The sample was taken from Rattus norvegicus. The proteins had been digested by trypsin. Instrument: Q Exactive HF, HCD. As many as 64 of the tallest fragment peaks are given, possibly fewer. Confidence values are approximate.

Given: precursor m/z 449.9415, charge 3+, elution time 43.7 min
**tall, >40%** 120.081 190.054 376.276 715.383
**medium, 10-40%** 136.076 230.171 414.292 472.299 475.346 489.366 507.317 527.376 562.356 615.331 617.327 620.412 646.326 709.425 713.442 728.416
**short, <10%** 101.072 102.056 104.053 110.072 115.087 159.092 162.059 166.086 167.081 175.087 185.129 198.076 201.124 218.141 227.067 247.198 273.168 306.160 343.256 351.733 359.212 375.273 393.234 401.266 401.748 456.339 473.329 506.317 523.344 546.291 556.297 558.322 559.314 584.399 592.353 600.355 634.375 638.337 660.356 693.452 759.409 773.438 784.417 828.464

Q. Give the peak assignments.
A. 376.276 -> y1, 507.317 -> y2, 615.331 -> b4, 728.416 -> b5, 104.053 -> imm M, 230.171 -> intact tag

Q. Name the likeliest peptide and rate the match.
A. (+229.16)-NGVDLLMK(+229.16)
Confidence: confident

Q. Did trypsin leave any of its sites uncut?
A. No missed sites.

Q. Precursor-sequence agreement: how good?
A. Expected m/z 449.9405; deviation +2.2 ppm.